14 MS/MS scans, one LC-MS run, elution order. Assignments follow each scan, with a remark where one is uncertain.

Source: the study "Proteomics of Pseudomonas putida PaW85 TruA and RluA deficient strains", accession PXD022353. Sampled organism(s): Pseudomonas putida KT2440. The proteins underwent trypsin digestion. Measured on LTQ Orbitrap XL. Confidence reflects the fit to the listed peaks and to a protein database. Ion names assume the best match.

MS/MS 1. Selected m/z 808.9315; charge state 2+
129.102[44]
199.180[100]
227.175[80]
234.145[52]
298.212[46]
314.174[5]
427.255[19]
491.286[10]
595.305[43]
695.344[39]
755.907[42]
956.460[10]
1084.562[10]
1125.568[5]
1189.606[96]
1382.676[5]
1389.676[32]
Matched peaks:
199.180 a2
227.175 b2
298.212 b3
314.174 LAE internal
427.255 b4
595.305 y10(2+)
695.344 y12(2+)
1189.606 y10
1389.676 y12
Best hit: LLAEMWGELLGVER at M+1
Assignment confidence: tentative, 60%
Runners-up: something else - tentative, 40%

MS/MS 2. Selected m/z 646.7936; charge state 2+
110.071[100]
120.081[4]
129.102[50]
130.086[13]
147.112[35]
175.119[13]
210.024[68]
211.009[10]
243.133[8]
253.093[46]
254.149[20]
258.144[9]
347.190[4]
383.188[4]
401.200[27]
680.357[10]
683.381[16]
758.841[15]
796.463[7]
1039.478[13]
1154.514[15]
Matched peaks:
110.071 immonium H
120.081 immonium F
129.102 y1-18
130.086 y1-17
147.112 y1
253.093 b2
258.144 y2-18
347.190 y3
1039.478 y9
1154.514 y10
Best hit: HDFSDLTEAEK at M+1
Assignment confidence: good, 90%

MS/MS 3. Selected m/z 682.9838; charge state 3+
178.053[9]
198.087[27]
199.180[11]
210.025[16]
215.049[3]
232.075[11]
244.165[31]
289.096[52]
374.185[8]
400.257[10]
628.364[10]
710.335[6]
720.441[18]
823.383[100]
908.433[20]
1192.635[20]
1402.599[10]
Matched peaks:
232.075 b2
244.165 y2
289.096 b3
710.335 y13(2+)
823.383 y15(2+)
908.433 y17(2+)
Best hit: AC[+57.0215]GLPEGQ[+0.9840]GVRPGAYC[+57.0215]EPK
Assignment confidence: fair, 75%
Runners-up: something else - speculative, 25%

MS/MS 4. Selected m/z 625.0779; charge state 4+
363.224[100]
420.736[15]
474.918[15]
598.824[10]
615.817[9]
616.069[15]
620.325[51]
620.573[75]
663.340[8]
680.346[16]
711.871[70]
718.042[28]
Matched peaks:
363.224 y6(2+)
420.736 y7(2+)
474.918 y12(3+)
598.824 y10(2+)
620.325 p-18(4+)
620.573 p-17(4+)
663.340 y11(2+)
680.346 y17(3+)
711.871 y12(2+)
718.042 y18(3+)
Best hit: ESKLDRFPTPEQLDDLPSRPR at M+1
Assignment confidence: good, 90%

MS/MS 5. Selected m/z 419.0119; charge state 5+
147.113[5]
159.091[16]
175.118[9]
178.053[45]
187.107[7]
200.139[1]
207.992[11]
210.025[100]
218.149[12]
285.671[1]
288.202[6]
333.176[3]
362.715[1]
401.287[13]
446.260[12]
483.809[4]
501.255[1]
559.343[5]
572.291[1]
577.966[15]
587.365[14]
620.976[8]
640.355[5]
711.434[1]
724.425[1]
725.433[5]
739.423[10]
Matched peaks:
159.091 immonium W
175.118 y1
285.671 y4-17(2+)
288.202 y2
362.715 y5(2+)
401.287 y3
572.291 y9-18(2+)
577.966 y13(3+)
587.365 y4
620.976 y14(3+)
724.425 y5
725.433 y5 isotope
Best hit: AGTEWLRDHNADHWLLR at M+1
Assignment confidence: good, 90%

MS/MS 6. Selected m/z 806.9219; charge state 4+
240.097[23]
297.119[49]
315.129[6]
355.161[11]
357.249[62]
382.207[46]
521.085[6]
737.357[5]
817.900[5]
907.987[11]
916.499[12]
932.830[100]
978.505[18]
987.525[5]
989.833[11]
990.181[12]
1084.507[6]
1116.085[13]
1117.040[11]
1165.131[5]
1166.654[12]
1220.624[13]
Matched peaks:
240.097 b2-18
297.119 b3-18
315.129 b3
355.161 PADA internal
357.249 y3
907.987 y16(2+)
916.499 y8
932.830 y26(3+)
978.505 y18-17(2+)
1165.131 y21(2+)
Best hit: EQGIPADAIVKESAPAQFEVNLHHVADPLK at M+1
Assignment confidence: speculative, 35%
Runners-up: EQGIPADAIVKESAPAQFEVNLHHVADPIK at M+1 - speculative, 15%; EQGLPADAIVKESAPAQFEVNLHHVADPLK at M+1 - speculative, 5%; something else - tentative, 45%
Leucine and isoleucine cannot be told apart here.

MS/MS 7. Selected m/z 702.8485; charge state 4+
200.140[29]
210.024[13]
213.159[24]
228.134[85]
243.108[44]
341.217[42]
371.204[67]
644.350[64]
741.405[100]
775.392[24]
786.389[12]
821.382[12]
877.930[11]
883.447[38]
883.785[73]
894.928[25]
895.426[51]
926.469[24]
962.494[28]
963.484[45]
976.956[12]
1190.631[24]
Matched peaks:
371.204 y7(2+)
644.350 y6
741.405 y7
895.426 b15(2+)
976.956 b16(2+)
Best hit: ALRGHEDFIYHSTN[+0.9840]FYLPPFAGPR at M+2
Assignment confidence: tentative, 40%
Runners-up: ALRGHEDFIYHSTNFYLPPFAGPR at M+3 - speculative, 20%; something else - tentative, 40%
Deamidation and a 13C precursor both add about 1 Da.

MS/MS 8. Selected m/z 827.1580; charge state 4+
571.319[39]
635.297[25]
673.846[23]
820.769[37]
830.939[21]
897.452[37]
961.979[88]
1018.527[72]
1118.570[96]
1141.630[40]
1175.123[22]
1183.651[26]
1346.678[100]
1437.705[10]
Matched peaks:
635.297 b10(2+)
673.846 y11(2+)
897.452 y16(2+)
961.979 y17(2+)
1018.527 y18(2+)
1118.570 y9
1346.678 y11
Best hit: IAWKHDVQC[+57.0215]MIEGPGHVPMQLIKENMDK at M+1
Assignment confidence: tentative, 60%
Runners-up: something else - tentative, 40%

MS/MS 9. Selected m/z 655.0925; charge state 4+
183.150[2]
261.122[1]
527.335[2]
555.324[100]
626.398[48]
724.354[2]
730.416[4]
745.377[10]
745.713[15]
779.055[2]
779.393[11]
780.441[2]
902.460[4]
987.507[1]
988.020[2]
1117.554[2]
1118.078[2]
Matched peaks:
724.354 y11(2+)
745.377 y18(3+)
745.713 y18(3+) isotope
779.055 y19(3+)
779.393 y19(3+) isotope
902.460 y14(2+)
987.507 y16(2+)
1117.554 y18(2+)
Best hit: APLTPYAVDKLASEQYLDFYRR at M+1
Assignment confidence: tentative, 60%
Runners-up: something else - tentative, 40%

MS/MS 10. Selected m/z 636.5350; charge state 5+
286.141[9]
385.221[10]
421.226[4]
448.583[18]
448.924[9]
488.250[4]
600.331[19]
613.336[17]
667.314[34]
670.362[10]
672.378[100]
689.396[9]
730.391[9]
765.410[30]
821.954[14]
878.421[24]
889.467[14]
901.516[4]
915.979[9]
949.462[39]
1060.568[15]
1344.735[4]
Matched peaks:
286.141 LGD internal
385.221 y3
448.583 y12(3+)
600.331 b6
613.336 y5
672.378 y12(2+)
765.410 y14(2+)
821.954 y15(2+)
878.421 b8
915.979 y17(2+)
949.462 b9
Best hit: KIATGEYDALGDISTLADPGVVQHLIDTHK at M+1
Assignment confidence: good, 90%

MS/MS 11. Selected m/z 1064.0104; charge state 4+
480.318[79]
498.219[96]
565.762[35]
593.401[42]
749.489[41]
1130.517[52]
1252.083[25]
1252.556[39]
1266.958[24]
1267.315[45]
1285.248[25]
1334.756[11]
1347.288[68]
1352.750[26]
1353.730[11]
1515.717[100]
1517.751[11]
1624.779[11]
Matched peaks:
565.762 y11(2+)
1130.517 y11
1252.083 y24(2+)
1517.751 b27(2+)
Best hit: VIWDYNDVFAGINLKPSVAWSHDVSGYSPGPGANFEEGR at M+2
Assignment confidence: tentative, 50%
Runners-up: something else - tentative, 50%

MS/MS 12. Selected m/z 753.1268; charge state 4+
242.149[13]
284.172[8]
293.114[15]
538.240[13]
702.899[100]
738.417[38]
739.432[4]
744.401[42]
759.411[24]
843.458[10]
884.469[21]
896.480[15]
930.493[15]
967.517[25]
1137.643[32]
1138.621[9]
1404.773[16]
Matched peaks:
242.149 b2
284.172 y2
293.114 YE internal
702.899 y14(2+)
738.417 y15(2+)
884.469 y17(2+)
896.480 y8
967.517 y9
1137.643 y11
1404.773 y14
Best hit: QLIDDM[+15.9949]FETMYEAPGIGLAATQVNVHK at M+2
Assignment confidence: tentative, 50%
Runners-up: QLIDDMFETM[+15.9949]YEAPGIGLAATQVNVHK at M+2 - tentative, 40%
The fragments leave the site open.

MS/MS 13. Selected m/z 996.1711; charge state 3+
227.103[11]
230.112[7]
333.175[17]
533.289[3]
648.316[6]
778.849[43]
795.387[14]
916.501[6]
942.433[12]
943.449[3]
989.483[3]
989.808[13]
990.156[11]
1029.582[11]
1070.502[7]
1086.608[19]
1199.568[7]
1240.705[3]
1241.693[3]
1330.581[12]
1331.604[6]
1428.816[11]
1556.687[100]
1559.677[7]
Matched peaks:
227.103 PE internal
230.112 TQ internal
333.175 y3
533.289 y5
648.316 y6
778.849 y13(2+)
795.387 y7
916.501 b9
942.433 y8
989.483 p-18(3+)
989.808 p-17(3+)
1029.582 b10
1070.502 y9
1086.608 b11
1199.568 y10
1330.581 y11
1428.816 b14
1556.687 y13
Best hit: TTSTGKINLLGLTQPEMEQFFDSIGEK at M+2
Assignment confidence: good, 90%

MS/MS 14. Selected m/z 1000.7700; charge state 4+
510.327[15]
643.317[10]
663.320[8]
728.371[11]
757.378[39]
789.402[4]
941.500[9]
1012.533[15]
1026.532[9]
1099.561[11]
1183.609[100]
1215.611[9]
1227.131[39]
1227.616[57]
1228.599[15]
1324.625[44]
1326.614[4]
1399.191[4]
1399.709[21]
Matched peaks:
510.327 b5
789.402 y22(3+)
1099.561 y20(2+)
1183.609 y22(2+)
1227.131 y23(2+)
1399.191 y27(2+)
Best hit: LSPLVSFTEQVSGSLSPAFSDEGAPRLDVPLIQQGEAR at M+2
Assignment confidence: tentative, 55%
Runners-up: something else - tentative, 45%